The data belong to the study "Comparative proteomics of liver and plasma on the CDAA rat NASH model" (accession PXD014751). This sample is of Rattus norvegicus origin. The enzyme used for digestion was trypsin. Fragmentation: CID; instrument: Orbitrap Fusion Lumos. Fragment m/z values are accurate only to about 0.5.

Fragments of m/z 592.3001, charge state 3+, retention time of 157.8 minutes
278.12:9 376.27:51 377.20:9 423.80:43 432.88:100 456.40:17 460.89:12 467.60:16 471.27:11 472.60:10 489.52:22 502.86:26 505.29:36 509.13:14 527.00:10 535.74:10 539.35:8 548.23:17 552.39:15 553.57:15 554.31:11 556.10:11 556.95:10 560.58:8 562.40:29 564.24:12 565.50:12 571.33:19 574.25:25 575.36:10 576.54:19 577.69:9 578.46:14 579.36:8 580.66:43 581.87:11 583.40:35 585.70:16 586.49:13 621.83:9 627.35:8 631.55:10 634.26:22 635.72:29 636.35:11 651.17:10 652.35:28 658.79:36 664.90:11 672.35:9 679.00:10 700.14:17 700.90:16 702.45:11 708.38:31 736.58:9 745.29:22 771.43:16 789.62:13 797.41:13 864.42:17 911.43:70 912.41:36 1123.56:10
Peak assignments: y1 = 376.27; y2 = 505.29; y3 = 652.35; y5 = 864.42; y5²⁺ = 432.88; y7²⁺ = 571.33; b3 = 634.26; b4 = 797.41; b5 = 911.43; b5²⁺ = 456.40; b8²⁺ = 635.72; y5-H2O²⁺ = 423.80; b7²⁺ or y7-H2O²⁺ = 562.40; b7 or y7-H2O = 1123.56; y1+i = 377.20; b5+i = 912.41
Peptide: (+229.16)-MLC(+57.02)YNPDFEK(+229.16)
Confidence: high
Other candidates: n/a
PTMs: a TMT 6/10/11-plex tag on the N-terminus, carbamidomethylation on C3 and a TMT 6/10/11-plex tag on K10 | Formula: C74[13C]8H125N15[15N]2O22S2 | Error: -2.9 ppm | Explained intensity: 42% | Bond coverage: 6 of 9 | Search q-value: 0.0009 | Order taken from the database: M1-C3, P6-D7